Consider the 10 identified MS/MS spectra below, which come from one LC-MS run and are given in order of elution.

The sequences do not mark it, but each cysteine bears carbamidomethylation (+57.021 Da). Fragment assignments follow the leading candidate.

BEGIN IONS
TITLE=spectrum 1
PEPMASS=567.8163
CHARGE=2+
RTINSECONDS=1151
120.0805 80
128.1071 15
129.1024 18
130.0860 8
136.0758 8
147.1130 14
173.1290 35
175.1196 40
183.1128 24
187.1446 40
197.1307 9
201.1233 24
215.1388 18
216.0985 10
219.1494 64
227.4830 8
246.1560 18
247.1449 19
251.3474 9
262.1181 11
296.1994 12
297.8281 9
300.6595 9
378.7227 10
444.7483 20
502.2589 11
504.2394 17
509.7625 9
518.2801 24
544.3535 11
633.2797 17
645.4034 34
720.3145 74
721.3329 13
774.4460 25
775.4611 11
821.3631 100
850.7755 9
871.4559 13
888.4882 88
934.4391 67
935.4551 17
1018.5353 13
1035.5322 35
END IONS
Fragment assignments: y1 = 175.1196; y4 = 544.3535; y5 = 645.4034; y6 = 774.4460; y7 = 888.4882; y7^2+ = 444.7483; y8 = 1035.5322; y8^2+ = 518.2801; b2 = 247.1449; y6-H2O^2+ = 378.7227; y7-NH3 = 871.4559; y8-NH3 = 1018.5353; y8-NH3^2+ = 509.7625; a2 = 219.1494; int. FN = 262.1181; imm(F) = 120.0805; y6 isotope = 775.4611
Candidate: VFNETQLKR - very high
Matched intensity: 45%
Bond coverage: 6 of 8

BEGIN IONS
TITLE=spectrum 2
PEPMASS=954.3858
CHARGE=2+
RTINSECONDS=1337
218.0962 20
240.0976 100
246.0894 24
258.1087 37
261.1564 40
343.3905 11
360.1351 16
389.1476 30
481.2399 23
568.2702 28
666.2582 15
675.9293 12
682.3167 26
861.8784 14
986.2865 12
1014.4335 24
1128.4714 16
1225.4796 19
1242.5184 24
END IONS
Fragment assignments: y2 = 261.1564; y4 = 481.2399; y5 = 568.2702; y6 = 682.3167; y9 = 1014.4335; y10 = 1128.4714; y11 = 1242.5184; b2 = 258.1087; b3 = 389.1476; b5 = 666.2582; y11-NH3 = 1225.4796; b2-H2O = 240.0976; int. NM-CO = 218.0962; int. NM = 246.0894; int. NMN = 360.1351
Candidate: [Acetyl]-TNMNYNNSNMNSGYNK - very high
Matched intensity: 90%
Bond coverage: 9 of 15

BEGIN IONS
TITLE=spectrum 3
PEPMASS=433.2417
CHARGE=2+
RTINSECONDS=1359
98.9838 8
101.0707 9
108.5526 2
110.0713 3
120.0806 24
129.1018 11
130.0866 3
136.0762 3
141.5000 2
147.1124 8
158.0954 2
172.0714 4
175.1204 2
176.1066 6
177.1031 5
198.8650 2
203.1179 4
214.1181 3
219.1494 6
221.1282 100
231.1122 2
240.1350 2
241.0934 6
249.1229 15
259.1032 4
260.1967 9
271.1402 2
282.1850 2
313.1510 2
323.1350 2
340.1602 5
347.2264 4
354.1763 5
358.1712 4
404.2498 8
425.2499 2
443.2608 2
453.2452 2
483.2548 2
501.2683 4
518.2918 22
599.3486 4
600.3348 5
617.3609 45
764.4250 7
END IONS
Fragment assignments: y1 = 147.1124; y2 = 260.1967; y3 = 347.2264; y4 = 404.2498; y5 = 518.2918; y6 = 617.3609; y7 = 764.4250; b2 = 249.1229; y1-H2O = 129.1018; y1-NH3 = 130.0866; y5-NH3 = 501.2683; y6-H2O = 599.3486; y6-NH3 = 600.3348; b2-H2O = 231.1122; a2 = 221.1282; int. NG = 172.0714; int. VN = 214.1181; int. NGS-H2O = 241.0934; int. NGS = 259.1032; int. VNG = 271.1402; int. VNGS = 358.1712; imm(F) = 120.0806
Candidate: TFVNGSLK - very high
Matched intensity: 79%
Bond coverage: 7 of 7

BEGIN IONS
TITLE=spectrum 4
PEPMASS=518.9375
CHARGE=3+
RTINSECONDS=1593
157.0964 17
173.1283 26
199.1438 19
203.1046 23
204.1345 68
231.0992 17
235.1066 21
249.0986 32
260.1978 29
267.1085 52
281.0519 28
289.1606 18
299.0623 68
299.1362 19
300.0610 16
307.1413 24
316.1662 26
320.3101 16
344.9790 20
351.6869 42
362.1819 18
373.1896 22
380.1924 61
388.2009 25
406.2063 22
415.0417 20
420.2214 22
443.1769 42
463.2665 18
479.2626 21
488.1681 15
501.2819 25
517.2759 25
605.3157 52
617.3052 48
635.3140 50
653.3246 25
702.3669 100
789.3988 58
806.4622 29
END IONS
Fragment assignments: y2 = 260.1978; y5 = 605.3157; y6 = 702.3669; y6^2+ = 351.6869; y7 = 789.3988; b2 = 267.1085; b3 = 380.1924; b4 = 479.2626; b6 = 653.3246; b2-H2O = 249.0986; b3-H2O = 362.1819; b6-H2O = 635.3140; int. PTDE = 443.1769
Candidate: EHIVSSISPTDELK - very high
Matched intensity: 45%
Bond coverage: 8 of 13

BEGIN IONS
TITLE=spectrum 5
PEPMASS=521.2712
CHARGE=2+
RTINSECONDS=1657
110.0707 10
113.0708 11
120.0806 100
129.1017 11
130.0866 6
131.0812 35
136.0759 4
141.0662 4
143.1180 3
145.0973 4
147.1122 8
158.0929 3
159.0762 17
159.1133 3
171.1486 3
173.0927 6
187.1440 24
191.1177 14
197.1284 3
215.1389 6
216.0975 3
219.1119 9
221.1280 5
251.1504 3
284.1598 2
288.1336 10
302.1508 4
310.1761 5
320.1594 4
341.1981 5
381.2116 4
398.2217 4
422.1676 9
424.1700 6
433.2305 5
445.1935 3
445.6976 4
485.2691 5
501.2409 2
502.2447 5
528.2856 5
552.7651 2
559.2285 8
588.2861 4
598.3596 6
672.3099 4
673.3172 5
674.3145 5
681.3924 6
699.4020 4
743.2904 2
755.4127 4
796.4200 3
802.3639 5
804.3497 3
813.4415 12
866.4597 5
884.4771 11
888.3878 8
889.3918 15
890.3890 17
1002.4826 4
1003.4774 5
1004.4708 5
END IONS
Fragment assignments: y1 = 147.1122; y2 = 310.1761; y3 = 381.2116; y4 = 528.2856; y6 = 755.4127; b2 = 159.0762; y1-H2O = 129.1017; y1-NH3 = 130.0866; b2-H2O = 141.0662; a2 = 131.0812; imm(F) = 120.0806; imm(Y) = 136.0759
Candidate: SAQNLFAYK - very high
Matched intensity: 39%
Bond coverage: 6 of 8

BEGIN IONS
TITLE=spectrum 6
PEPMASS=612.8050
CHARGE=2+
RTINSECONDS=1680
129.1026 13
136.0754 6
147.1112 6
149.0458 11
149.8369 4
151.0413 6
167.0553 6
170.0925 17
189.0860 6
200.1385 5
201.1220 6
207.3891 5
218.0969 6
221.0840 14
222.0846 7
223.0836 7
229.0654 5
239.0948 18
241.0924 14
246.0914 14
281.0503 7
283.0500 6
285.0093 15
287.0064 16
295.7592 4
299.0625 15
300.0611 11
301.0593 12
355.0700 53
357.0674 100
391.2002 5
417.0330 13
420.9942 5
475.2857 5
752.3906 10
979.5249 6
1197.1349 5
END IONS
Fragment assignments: y1 = 147.1112; y4 = 475.2857; y6 = 752.3906; y8 = 979.5249; b2 = 246.0914; y1-H2O = 129.1026; b2-NH3 = 229.0654; a2 = 218.0969; imm(Y) = 136.0754
Candidate: NMNIYNITNK - high
Matched intensity: 15%
Bond coverage: 4 of 9

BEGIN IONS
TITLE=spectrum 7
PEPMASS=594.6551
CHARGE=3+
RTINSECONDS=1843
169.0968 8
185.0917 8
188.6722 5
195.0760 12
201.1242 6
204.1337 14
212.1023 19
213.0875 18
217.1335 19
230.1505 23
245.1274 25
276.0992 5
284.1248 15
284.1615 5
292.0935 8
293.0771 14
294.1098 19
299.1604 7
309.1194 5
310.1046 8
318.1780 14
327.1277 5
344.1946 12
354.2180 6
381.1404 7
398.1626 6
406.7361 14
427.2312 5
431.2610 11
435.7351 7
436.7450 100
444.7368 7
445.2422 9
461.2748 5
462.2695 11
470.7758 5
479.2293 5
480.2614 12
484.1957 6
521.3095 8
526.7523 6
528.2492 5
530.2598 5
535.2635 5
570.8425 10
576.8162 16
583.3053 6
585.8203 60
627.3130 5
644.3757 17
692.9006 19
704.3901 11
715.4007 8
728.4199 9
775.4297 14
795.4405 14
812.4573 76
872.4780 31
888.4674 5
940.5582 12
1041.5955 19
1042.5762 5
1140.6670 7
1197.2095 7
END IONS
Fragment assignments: y2 = 204.1337; y3 = 318.1780; y4 = 431.2610; y7 = 715.4007; y8 = 812.4573; y8^2+ = 406.7361; y9 = 940.5582; y9^2+ = 470.7758; y10 = 1041.5955; y10^2+ = 521.3095; y11 = 1140.6670; y11^2+ = 570.8425; y12^2+ = 644.3757; y13^2+ = 692.9006; y14^2+ = 728.4199; b2 = 212.1023; b3 = 327.1277; b4 = 398.1626; y8-NH3 = 795.4405; y9-NH3^2+ = 462.2695; b2-NH3 = 195.0760; b3-H2O = 309.1194; b3-NH3 = 310.1046; b4-NH3 = 381.1404; int. PDA = 284.1248; int. PFV = 344.1946; int. PFVT = 445.2422; int. PDAPF = 528.2492; int. PDAPFV = 627.3130
Candidate: NPDAPFVTKPGNILNGK - very high
Matched intensity: 43%
Bond coverage: 12 of 16

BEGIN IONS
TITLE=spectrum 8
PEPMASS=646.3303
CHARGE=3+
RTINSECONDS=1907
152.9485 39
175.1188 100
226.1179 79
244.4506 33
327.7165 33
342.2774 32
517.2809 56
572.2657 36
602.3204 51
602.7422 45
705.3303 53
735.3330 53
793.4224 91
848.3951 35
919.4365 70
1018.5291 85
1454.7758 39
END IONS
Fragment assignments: y1 = 175.1188; y4 = 517.2809; y6 = 793.4224; y8 = 1018.5291; b5 = 572.2657; b6 = 735.3330; b7 = 848.3951; b8 = 919.4365; int. PQ = 226.1179
Candidate: KGEEQYLAPQYLNIDR - high
Matched intensity: 65%
Bond coverage: 7 of 15

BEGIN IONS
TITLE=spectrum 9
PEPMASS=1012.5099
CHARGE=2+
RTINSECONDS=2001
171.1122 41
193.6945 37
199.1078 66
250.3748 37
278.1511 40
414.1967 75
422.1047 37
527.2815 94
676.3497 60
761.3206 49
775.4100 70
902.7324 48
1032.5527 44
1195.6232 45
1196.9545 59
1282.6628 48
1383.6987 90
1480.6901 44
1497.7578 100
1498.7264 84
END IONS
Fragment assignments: y2 = 278.1511; y6 = 676.3497; y7 = 775.4100; y10 = 1032.5527; y11 = 1195.6232; y12 = 1282.6628; y13 = 1383.6987; y14 = 1497.7578; b2 = 199.1078; b4 = 414.1967; b5 = 527.2815; y14-NH3 = 1480.6901; a2 = 171.1122
Candidate: TPTNINTSYASVVNGNIMK - very high
Matched intensity: 70%
Bond coverage: 10 of 18

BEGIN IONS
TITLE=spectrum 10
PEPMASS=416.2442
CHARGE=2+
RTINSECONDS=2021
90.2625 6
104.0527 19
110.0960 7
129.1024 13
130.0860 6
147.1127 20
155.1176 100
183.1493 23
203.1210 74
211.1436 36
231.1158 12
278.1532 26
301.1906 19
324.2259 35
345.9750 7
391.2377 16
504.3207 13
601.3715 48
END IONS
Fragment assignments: y1 = 147.1127; y2 = 278.1532; y3 = 391.2377; y4 = 504.3207; y5 = 601.3715; y5^2+ = 301.1906; b2 = 231.1158; y1-H2O = 129.1024; y1-NH3 = 130.0860; a2 = 203.1210; int. PL-CO = 183.1493; int. PL = 211.1436; int. PLL = 324.2259; imm(M) = 104.0527
Candidate: VMPLLMK - very high
Matched intensity: 75%
Bond coverage: 5 of 6

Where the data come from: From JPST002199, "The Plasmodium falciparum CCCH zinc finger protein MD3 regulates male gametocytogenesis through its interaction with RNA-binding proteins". The study asks how the CCCH zinc finger protein MD3 controls male gametocyte development in Plasmodium falciparum. Proximity labelling (BioID) of MD3 in gametocytes, followed by mass spectrometry of the biotinylated proteins, was used to map its interaction network. Sample conditions: organism: Plasmodium falciparum. For digestion, trypsin was used. The fragments were produced by HCD.